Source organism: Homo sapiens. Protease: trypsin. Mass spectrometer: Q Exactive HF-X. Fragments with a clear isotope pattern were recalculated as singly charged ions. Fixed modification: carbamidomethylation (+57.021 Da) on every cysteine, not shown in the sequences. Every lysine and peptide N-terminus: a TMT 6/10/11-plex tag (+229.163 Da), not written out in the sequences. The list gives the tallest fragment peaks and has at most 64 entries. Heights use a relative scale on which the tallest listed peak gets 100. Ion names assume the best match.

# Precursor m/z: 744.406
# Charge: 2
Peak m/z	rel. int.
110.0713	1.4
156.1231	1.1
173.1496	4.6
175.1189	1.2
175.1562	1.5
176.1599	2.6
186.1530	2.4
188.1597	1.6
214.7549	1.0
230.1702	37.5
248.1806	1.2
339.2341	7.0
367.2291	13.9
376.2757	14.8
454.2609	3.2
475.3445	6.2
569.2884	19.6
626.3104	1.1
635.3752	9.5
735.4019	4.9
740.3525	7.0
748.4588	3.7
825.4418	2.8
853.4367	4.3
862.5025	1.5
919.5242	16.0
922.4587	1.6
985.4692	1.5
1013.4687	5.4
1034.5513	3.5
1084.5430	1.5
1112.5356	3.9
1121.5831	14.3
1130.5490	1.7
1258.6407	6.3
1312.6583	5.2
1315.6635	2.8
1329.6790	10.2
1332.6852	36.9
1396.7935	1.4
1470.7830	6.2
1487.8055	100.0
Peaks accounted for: 110.0713 is Imm-H, 230.1702 is tag ion, 339.2341 is a1, 367.2291 is b1, 376.2757 is y1, 454.2609 is b2, 475.3445 is y2, 569.2884 is b3, 626.3104 is b4, 635.3752 is y3, 735.4019 is parent-H2O++, 740.3525 is b5, 748.4588 is y4, 825.4418 is a6, 853.4367 is b6, 862.5025 is y5, 919.5242 is y6, 985.4692 is a7, 1013.4687 is b7, 1034.5513 is y7, 1084.5430 is a8, 1112.5356 is b8, 1121.5831 is y8, 1487.8055 is parent
Possible identities: {"HSDGNLCVK": "confident"}
Bonds covered: 8 of 8; From protein: Signal recognition particle 9 kDa protein (SRP9, P49458); Position in protein: 33-41; Precursor neutral mass: 1486.797 Da; Order not shown by the fragments: none